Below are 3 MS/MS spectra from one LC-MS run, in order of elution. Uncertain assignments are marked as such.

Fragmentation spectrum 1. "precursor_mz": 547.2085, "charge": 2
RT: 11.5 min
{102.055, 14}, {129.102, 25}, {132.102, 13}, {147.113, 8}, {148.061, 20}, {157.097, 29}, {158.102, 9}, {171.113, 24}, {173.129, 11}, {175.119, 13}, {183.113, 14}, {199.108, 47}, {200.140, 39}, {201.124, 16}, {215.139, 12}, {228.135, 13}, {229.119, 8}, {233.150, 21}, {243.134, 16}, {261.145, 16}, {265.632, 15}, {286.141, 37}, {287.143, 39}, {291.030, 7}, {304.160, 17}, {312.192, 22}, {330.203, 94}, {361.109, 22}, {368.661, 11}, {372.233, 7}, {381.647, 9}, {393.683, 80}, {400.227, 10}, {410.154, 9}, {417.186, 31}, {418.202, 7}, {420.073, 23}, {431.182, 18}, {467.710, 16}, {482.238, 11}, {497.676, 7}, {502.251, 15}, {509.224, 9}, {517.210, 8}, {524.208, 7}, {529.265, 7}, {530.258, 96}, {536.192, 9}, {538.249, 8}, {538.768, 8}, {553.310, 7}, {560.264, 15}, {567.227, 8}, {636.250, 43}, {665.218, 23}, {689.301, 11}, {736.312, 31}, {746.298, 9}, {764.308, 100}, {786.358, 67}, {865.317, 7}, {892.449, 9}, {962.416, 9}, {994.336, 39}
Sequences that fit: not identified

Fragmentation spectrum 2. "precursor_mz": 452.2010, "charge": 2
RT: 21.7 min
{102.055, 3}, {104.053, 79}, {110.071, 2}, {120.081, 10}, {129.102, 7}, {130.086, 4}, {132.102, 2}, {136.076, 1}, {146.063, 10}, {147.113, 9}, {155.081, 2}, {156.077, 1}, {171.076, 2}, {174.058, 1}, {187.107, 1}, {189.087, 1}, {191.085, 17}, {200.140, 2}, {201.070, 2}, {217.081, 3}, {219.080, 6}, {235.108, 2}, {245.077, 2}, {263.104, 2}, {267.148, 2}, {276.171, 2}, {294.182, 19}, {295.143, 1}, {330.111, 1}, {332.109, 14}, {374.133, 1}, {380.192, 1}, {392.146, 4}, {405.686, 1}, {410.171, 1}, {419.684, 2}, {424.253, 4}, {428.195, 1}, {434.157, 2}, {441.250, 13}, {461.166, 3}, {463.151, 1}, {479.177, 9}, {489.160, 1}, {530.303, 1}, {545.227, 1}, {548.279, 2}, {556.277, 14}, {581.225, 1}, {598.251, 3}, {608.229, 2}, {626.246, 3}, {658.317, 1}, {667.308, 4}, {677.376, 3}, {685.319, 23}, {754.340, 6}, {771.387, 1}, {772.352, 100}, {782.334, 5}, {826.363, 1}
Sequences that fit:
1. MSEDFFK (good)
Annotated peaks:
{102.055, 3} [imm. E], {104.053, 79} [imm. M], {110.071, 2} [unknown], {120.081, 10} [imm. F], {129.102, 7} [y1-H2O], {130.086, 4} [y1-NH3], {132.102, 2} [unknown], {136.076, 1} [unknown], {146.063, 10} [unknown], {147.113, 9} [y1], {155.081, 2} [unknown], {156.077, 1} [unknown], {171.076, 2} [unknown], {174.058, 1} [unknown], {187.107, 1} [unknown], {189.087, 1} [int SE-CO], {191.085, 17} [a2], {200.140, 2} [unknown], {201.070, 2} [b2-H2O], {217.081, 3} [int SE], {219.080, 6} [b2], {235.108, 2} [int DF-CO], {245.077, 2} [int ED], {263.104, 2} [int DF], {267.148, 2} [int FF-CO], {276.171, 2} [y2-H2O], {294.182, 19} [y2], {295.143, 1} [int FF], {330.111, 1} [b3-H2O], {332.109, 14} [int SED], {374.133, 1} [int EDF-H2O], {380.192, 1} [unknown], {392.146, 4} [int EDF], {405.686, 1} [unknown], {410.171, 1} [int DFF], {419.684, 2} [unknown], {424.253, 4} [unknown], {428.195, 1} [unknown], {434.157, 2} [unknown], {441.250, 13} [y3], {461.166, 3} [unknown], {463.151, 1} [b4], {479.177, 9} [int SEDF], {489.160, 1} [unknown], {530.303, 1} [unknown], {545.227, 1} [unknown], {548.279, 2} [unknown], {556.277, 14} [y4], {581.225, 1} [unknown], {598.251, 3} [unknown], {608.229, 2} [unknown], {626.246, 3} [unknown], {658.317, 1} [unknown], {667.308, 4} [y5-H2O], {677.376, 3} [unknown], {685.319, 23} [y5], {754.340, 6} [y6-H2O], {771.387, 1} [unknown], {772.352, 100} [y6], {782.334, 5} [unknown], {826.363, 1} [unknown]

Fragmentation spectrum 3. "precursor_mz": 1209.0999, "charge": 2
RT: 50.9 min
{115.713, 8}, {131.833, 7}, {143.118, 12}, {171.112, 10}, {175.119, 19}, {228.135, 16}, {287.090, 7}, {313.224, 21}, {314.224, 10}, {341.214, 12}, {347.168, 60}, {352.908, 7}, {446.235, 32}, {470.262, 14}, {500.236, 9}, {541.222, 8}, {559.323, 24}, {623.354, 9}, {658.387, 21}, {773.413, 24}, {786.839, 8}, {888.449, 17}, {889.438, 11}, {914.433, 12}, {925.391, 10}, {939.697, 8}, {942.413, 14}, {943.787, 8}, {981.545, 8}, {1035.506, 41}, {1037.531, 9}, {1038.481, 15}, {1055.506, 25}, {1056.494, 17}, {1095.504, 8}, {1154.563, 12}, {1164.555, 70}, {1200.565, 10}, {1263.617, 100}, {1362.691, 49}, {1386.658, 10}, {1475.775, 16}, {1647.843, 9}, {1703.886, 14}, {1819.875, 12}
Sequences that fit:
1. IGGLEQGQEELAGRMERMEQR (fair)
Annotated peaks:
{115.713, 8} [unknown], {131.833, 7} [unknown], {143.118, 12} [a2], {171.112, 10} [b2], {175.119, 19} [y1], {228.135, 16} [b3], {287.090, 7} [unknown], {313.224, 21} [a4], {314.224, 10} [unknown], {341.214, 12} [b4], {347.168, 60} [unknown], {352.908, 7} [unknown], {446.235, 32} [unknown], {470.262, 14} [b5], {500.236, 9} [int QEEL], {541.222, 8} [unknown], {559.323, 24} [unknown], {623.354, 9} [unknown], {658.387, 21} [unknown], {773.413, 24} [unknown], {786.839, 8} [unknown], {888.449, 17} [unknown], {889.438, 11} [unknown], {914.433, 12} [unknown], {925.391, 10} [unknown], {939.697, 8} [unknown], {942.413, 14} [unknown], {943.787, 8} [unknown], {981.545, 8} [unknown], {1035.506, 41} [unknown], {1037.531, 9} [unknown], {1038.481, 15} [unknown], {1055.506, 25} [unknown], {1056.494, 17} [unknown], {1095.504, 8} [y18++], {1154.563, 12} [b11], {1164.555, 70} [unknown], {1200.565, 10} [parent-NH3++], {1263.617, 100} [y10], {1362.691, 49} [unknown], {1386.658, 10} [unknown], {1475.775, 16} [unknown], {1647.843, 9} [unknown], {1703.886, 14} [unknown], {1819.875, 12} [y15]

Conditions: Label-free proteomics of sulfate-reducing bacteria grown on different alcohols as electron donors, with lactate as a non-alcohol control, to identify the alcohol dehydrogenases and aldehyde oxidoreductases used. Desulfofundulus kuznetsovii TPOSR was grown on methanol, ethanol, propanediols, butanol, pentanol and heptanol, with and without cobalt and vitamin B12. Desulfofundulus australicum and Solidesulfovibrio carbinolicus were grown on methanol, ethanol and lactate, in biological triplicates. Sample conditions: organism: Desulfofundulus kuznetsovii; strain: TPOSR; material: cells; genotype: wild type; treatment: electron donor: butanol; dose: 5 mM; medium: sulfate basal medium with cobalt and vitamin B12; time: mid-exponential phase; setting: 55 °C. Digestion of the proteins employed trypsin. The peptide ions were fragmented by HCD; the mass spectrometer was Orbitrap Exploris 480.